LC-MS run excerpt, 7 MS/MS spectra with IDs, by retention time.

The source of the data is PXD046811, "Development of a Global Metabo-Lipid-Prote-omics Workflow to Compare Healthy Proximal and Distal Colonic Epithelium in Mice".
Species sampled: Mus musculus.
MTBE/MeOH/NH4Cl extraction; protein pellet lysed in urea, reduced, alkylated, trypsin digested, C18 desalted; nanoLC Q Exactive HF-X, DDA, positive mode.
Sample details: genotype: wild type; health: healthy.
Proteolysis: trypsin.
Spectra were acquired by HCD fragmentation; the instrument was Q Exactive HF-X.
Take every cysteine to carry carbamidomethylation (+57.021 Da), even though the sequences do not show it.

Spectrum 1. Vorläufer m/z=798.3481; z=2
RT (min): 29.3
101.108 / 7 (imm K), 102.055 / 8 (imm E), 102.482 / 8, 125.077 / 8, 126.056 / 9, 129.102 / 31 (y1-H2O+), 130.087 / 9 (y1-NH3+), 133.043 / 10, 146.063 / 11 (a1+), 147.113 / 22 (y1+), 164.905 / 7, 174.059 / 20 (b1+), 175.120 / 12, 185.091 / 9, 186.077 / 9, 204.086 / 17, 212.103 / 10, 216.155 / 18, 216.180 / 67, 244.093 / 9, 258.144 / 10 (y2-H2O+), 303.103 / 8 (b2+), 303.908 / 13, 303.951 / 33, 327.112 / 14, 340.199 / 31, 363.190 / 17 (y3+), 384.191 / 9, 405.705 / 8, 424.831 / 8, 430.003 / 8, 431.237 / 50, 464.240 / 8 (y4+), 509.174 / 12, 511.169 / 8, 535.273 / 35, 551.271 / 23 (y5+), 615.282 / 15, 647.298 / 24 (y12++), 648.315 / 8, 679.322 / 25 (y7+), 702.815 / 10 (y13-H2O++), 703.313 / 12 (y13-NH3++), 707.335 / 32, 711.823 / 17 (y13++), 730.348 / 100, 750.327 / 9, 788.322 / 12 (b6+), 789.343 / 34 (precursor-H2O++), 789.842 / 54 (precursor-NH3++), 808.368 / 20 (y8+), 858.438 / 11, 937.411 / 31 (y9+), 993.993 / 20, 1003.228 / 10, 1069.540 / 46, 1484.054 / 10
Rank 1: [Acetyl]-MENNKEEGASTSEK (0.99)

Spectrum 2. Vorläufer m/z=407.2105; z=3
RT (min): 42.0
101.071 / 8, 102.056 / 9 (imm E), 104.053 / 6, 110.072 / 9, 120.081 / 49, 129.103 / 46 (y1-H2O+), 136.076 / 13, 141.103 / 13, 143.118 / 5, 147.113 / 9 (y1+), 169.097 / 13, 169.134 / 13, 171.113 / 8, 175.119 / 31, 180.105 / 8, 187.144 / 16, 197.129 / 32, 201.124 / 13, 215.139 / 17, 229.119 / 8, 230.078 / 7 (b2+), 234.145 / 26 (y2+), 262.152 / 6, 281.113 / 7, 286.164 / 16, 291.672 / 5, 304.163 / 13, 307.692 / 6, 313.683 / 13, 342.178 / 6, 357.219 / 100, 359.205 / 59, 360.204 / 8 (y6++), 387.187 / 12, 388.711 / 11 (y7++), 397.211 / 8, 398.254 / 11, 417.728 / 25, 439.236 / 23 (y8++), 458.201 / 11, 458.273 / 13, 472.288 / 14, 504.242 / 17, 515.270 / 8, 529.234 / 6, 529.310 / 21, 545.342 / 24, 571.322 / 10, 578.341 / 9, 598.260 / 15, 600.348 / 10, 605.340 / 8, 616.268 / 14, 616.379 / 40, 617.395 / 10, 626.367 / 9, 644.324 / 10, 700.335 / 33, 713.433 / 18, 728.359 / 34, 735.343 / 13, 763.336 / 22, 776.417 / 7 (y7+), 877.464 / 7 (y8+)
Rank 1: NDITGELKDSK (0.90)

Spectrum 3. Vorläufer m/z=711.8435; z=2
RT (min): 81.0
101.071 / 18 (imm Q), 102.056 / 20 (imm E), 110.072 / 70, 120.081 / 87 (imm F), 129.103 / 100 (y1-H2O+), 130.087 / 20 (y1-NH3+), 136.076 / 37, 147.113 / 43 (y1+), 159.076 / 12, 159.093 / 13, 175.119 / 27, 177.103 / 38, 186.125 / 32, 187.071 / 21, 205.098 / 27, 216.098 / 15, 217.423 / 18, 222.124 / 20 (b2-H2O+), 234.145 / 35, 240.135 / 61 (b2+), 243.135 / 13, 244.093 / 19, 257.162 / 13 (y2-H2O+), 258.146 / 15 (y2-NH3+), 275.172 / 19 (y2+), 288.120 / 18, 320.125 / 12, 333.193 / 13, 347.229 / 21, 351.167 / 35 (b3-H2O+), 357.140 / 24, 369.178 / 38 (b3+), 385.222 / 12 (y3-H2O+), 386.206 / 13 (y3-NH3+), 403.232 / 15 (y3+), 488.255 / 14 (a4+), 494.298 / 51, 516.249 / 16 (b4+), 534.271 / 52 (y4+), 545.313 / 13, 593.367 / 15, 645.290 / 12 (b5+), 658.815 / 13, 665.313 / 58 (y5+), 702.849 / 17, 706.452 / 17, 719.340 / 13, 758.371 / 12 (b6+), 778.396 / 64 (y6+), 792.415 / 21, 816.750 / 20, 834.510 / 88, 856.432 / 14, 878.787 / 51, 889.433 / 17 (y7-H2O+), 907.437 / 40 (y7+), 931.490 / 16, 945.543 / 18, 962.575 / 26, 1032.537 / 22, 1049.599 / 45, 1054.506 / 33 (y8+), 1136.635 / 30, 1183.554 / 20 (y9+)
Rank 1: [Gln->pyro-Glu]-QKEFELMMQQK (0.99)
Further peaks fit a co-eluting peptide: ADTSSQGALVFLSK, 2+, precursor 712.37. Ions: 187.071 is b2+; 234.145 is y2+; 288.120 is b3+; 347.229 is y3+; 494.298 is y4+; 593.367 is y5+; 706.452 is y6+; 834.510 is y8+; 962.575 is y9+; 1049.599 is y10+; 1136.635 is y11+

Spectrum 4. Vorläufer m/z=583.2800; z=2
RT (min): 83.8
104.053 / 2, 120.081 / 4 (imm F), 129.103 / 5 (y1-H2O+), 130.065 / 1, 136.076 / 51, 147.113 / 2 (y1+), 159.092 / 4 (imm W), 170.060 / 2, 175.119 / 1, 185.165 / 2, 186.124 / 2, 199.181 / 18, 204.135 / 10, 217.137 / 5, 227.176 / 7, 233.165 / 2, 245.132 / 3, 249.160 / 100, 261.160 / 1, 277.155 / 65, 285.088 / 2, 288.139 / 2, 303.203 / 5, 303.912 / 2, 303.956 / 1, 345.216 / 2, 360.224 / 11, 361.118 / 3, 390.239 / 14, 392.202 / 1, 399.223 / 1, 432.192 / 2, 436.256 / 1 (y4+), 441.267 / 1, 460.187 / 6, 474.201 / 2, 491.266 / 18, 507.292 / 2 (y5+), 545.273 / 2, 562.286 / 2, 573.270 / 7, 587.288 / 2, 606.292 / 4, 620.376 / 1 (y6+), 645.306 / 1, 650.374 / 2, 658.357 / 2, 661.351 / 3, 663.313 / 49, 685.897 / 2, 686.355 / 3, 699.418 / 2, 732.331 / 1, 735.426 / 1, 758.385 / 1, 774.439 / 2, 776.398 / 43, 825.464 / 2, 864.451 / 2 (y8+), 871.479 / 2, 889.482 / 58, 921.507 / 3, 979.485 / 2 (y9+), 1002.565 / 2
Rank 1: WDDELAAFAK (0.90)
Further peaks fit a co-eluting peptide: YIIIGDMGVGK, 2+, precursor 583.32. Ions: 204.135 is y2+; 277.155 is b2+; 303.203 is y3+; 360.224 is y4+; 390.239 is b3+; 491.266 is y5+; 606.292 is y6+; 663.313 is y7+; 776.398 is y8+; 889.482 is y9+; 1002.565 is y10+

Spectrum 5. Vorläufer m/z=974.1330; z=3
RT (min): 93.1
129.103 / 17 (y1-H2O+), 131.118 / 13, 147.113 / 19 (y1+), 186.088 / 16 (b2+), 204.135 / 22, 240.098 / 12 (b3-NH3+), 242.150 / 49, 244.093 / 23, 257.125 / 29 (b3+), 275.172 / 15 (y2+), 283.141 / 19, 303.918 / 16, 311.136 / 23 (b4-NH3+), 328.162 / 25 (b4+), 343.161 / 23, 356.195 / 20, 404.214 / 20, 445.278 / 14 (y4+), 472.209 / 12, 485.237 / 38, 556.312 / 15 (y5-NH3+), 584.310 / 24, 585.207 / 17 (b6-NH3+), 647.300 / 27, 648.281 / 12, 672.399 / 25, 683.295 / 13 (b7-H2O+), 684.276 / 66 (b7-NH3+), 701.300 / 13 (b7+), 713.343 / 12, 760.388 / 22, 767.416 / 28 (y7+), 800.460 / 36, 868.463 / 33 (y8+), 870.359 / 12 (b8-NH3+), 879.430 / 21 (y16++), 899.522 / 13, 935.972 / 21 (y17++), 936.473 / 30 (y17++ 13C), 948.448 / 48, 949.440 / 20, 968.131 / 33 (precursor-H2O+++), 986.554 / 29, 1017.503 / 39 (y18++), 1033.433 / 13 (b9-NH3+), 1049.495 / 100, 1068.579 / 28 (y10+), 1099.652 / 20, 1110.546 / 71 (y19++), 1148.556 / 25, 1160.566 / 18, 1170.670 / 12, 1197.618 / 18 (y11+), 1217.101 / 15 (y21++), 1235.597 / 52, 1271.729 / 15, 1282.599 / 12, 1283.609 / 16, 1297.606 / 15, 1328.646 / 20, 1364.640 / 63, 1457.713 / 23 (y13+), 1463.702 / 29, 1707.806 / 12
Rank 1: QGAACNVWYLNSVEMESLTGHQAVQK (0.99)

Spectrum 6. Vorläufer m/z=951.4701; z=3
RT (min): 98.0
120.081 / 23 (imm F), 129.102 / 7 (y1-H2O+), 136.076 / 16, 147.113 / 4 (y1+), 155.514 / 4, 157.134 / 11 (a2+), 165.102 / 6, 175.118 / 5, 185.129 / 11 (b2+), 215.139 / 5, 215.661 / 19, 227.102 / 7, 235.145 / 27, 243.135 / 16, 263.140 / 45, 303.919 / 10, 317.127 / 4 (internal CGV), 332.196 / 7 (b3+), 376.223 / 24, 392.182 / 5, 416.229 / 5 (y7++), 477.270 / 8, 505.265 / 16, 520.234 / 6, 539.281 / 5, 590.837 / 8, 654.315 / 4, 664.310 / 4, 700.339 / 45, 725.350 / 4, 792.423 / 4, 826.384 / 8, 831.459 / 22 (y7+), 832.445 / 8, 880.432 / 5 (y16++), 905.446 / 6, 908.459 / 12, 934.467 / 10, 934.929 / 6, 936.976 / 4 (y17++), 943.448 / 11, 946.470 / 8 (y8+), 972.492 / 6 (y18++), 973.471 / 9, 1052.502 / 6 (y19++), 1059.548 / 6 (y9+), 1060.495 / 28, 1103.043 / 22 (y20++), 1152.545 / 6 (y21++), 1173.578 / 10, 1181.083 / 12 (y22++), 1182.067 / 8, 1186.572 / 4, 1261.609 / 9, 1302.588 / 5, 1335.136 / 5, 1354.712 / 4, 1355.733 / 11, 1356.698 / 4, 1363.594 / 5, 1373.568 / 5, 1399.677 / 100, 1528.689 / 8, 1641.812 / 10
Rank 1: ALFCGVTCALDSDGNLVLDPTTKQEK (0.90)

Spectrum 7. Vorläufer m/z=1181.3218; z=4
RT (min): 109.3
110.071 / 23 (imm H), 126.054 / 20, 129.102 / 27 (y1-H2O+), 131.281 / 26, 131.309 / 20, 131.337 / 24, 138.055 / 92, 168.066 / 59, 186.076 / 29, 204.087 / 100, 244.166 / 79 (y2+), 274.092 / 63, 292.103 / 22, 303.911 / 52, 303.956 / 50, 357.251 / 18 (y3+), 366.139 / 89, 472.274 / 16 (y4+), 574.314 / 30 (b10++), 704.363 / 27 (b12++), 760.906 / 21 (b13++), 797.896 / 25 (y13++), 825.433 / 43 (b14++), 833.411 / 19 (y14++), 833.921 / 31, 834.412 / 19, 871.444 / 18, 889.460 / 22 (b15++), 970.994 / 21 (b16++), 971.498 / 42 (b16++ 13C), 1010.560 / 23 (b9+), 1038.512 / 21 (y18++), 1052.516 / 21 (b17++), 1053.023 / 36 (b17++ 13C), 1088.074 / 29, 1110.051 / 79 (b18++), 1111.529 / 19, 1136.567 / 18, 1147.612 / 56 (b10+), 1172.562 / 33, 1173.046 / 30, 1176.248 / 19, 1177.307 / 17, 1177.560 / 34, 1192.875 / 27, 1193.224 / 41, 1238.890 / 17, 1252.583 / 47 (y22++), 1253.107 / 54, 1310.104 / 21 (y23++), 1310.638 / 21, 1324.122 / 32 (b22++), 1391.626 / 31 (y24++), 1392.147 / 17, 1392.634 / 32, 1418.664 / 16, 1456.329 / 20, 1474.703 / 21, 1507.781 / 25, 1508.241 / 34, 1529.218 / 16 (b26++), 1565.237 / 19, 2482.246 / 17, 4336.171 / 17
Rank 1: RIEVEQALAHPYLEQYYDPSDEPIAEAPFKFDMELDDLPK (0.90)